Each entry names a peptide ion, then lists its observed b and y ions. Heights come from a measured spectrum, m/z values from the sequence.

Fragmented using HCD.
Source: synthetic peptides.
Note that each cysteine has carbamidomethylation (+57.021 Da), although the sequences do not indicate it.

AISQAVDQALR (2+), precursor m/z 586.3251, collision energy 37
772.431 [100] [y7]
987.522 [80] [y9]
487.299 [78] [y4]
701.394 [63] [y6]
602.326 [58] [y5]
185.128 [39] [b2]
175.119 [32] [y1]
900.490 [15] [y8]
359.240 [12] [y3]
288.203 [8] [y2]
272.160 [6] [b3]
471.256 [4] [b5]
400.219 [3] [b4]
997.531 [2] [b10]
1100.606 [1] [y10]
301.666 [1] [y5^2]
570.325 [1] [b6]

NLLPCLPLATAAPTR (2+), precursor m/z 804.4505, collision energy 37
1267.683 [100] [y12]
897.515 [76] [y9]
228.134 [32] [b2]
341.218 [24] [b3]
1010.599 [14] [y10]
1170.630 [8] [y11]
687.378 [8] [y7]
616.341 [7] [y6]
373.219 [6] [y3]
444.257 [4] [y4]
1380.767 [4] [y13]
800.462 [4] [y8]
175.119 [4] [y1]
515.294 [3] [y5]
449.261 [3] [y9^2]
634.345 [2] [y12^2]
598.302 [1] [b5]

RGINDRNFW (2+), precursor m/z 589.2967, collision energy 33
556.284 [100] [b5]
622.310 [97] [y4]
1021.485 [64] [y8]
356.696 [56] [b6^2]
413.718 [46] [b7^2]
205.097 [46] [y1]
487.252 [31] [b8^2]
851.379 [23] [y6]
441.257 [19] [b4]
352.166 [18] [y2]
327.214 [13] [b3]
737.337 [10] [y5]
964.464 [10] [y7]
712.385 [9] [b6]

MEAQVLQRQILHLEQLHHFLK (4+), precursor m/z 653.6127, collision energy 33
784.453 [100] [y19^3]
827.468 [56] [y20^3]
261.090 [49] [b2]
147.113 [30] [y1]
828.473 [27] [y13^2]
260.197 [23] [y2]
685.065 [17] [y16^3]
544.324 [17] [y4]
760.774 [17] [y18^3]
407.265 [16] [y3]
651.359 [15] [y10^2]
1051.568 [15] [y8]
681.383 [14] [y5]
718.088 [13] [y17^3]
647.371 [12] [y15^3]
735.729 [11] [b18^3]
332.127 [11] [b3]
794.467 [11] [y6]
822.446 [10] [b20^3]
1164.652 [9] [y9]
582.830 [9] [y9^2]
1027.094 [7] [y16^2]
845.459 [7] [b14^2]
707.901 [6] [y11^2]
922.526 [5] [y7]
724.396 [5] [b12^2]
460.186 [4] [b4]

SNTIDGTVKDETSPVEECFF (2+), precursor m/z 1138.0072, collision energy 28
313.155 [100] [y2]
927.392 [98] [y7]
303.130 [96] [b3]
1348.623 [80] [b13]
473.185 [74] [y3]
202.082 [44] [b2]
1544.744 [37] [b15]
1261.591 [34] [b12]
1160.543 [30] [b11]
1031.500 [27] [b10]
531.241 [23] [b5]
1673.786 [21] [b16]
837.397 [21] [b16^2]
416.214 [20] [b4]
788.378 [19] [b8]
1487.636 [18] [y12]
1802.829 [17] [b17]
689.310 [15] [b7]
166.086 [15] [y1]
723.341 [13] [b14^2]
901.918 [12] [b17^2]
602.228 [12] [y4]
772.876 [11] [b15^2]
1859.800 [9] [y16]
1744.773 [8] [y15]
674.815 [8] [b13^2]
731.271 [6] [y5]
981.933 [5] [b18^2]
588.262 [5] [b6]
1687.752 [5] [y14]
1445.675 [4] [b14]
744.322 [3] [y12^2]
631.299 [3] [b12^2]

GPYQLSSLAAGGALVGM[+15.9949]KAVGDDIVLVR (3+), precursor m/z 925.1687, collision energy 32
155.081 [100] [b2]
1108.109 [78] [y23^2]
886.499 [77] [y8]
446.203 [71] [b4]
1056.605 [64] [y10]
318.145 [62] [b3]
964.535 [57] [y20^2]
599.424 [49] [y5]
985.568 [46] [y9]
929.017 [46] [y19^2]
175.119 [42] [y1]
1388.757 [41] [y13]
893.498 [38] [y18^2]
1164.651 [35] [y24^2]
714.451 [35] [y6]
559.287 [33] [b5]
1064.593 [32] [y22^2]
1184.700 [26] [y11]
1021.077 [23] [y21^2]
387.271 [21] [y3]
1487.825 [15] [y14]
800.958 [15] [y15^2]
864.987 [15] [y17^2]
694.882 [13] [y13^2]
744.416 [13] [y14^2]
274.187 [11] [y2]
486.340 [11] [y4]
829.478 [11] [y7]
592.854 [10] [y11^2]
836.477 [10] [y16^2]
646.320 [10] [b6]
1228.681 [8] [y25^2]
733.352 [7] [b7]
1331.735 [7] [y12]
917.473 [6] [b9]
1785.989 [6] [y18]
1600.909 [6] [y15]
846.436 [5] [b8]
988.510 [5] [b10]
1173.590 [4] [b13]
944.503 [4] [b20^2]
1310.212 [4] [y26^2]

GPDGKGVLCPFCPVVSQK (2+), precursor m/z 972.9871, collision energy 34
1061.545 [100] [y9]
657.393 [86] [y6]
362.203 [66] [y3]
884.429 [51] [b9]
455.225 [50] [b5]
1221.575 [45] [y10]
461.272 [41] [y4]
1334.660 [37] [y11]
611.315 [35] [b7]
724.399 [35] [b8]
270.108 [34] [b3]
1490.749 [34] [y13]
327.130 [33] [b4]
1288.581 [31] [b12]
817.424 [26] [y7]
1128.551 [21] [b11]
512.246 [20] [b6]
147.113 [19] [y1]
155.081 [14] [b2]
838.437 [13] [y15^2]
275.171 [12] [y2]
491.245 [8] [b10^2]
1433.728 [7] [y12]
1385.634 [7] [b13]
809.926 [6] [y14^2]
1484.703 [6] [b14]

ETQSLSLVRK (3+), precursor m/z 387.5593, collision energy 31
602.398 [100] [y5]
402.282 [42] [y3]
515.366 [33] [y4]
147.113 [33] [y1]
301.703 [21] [y5^2]
802.515 [20] [y7]
231.098 [19] [b2]
715.482 [17] [y6]
303.214 [11] [y2]
465.790 [8] [y8^2]
401.761 [8] [y7^2]
258.187 [7] [y4^2]

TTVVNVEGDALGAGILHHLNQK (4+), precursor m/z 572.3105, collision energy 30
594.336 [100] [y11^2]
772.421 [39] [y15^2]
650.878 [33] [y12^2]
515.282 [17] [b5]
515.283 [17] [y15^3]
530.307 [16] [y9^2]
614.351 [15] [b6]
836.942 [15] [y16^2]
686.396 [13] [y13^2]
565.825 [13] [y10^2]
147.113 [11] [y1]
776.416 [11] [y6]
639.357 [11] [y5]
915.442 [10] [b9]
203.103 [10] [b2]
889.500 [8] [y7]
743.910 [8] [y14^2]
434.254 [8] [y12^3]
389.214 [6] [y3]
1059.606 [6] [y9]
886.476 [5] [y17^2]
401.239 [5] [b4]
502.298 [5] [y4]
302.171 [4] [b3]
445.254 [4] [y7^2]

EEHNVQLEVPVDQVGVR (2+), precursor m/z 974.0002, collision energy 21
869.484 [100] [y8]
1078.516 [64] [b9]
844.958 [54] [y15^2]
609.263 [49] [b5]
1338.738 [40] [y12]
1097.595 [24] [y10]
968.552 [24] [y9]
737.321 [24] [b6]
1210.679 [24] [y11]
979.448 [23] [b8]
850.405 [19] [b7]
558.336 [17] [y5]
510.194 [13] [b4]
1551.849 [11] [y14]
396.151 [9] [b3]

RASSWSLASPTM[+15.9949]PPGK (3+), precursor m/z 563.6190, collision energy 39
398.240 [100] [y4]
675.321 [61] [b6]
788.405 [29] [b7]
147.113 [24] [y1]
743.376 [21] [y7]
301.187 [16] [y3]
372.191 [13] [y7^2]
646.309 [12] [b12^2]
646.323 [12] [y6]
545.275 [12] [y5]
830.408 [10] [y8]
588.289 [10] [b5]
859.442 [9] [b8]
402.210 [8] [b4]
204.134 [7] [y2]
901.445 [5] [y9]
946.474 [4] [b9]
158.092 [4] [b3^2]
294.648 [2] [b5^2]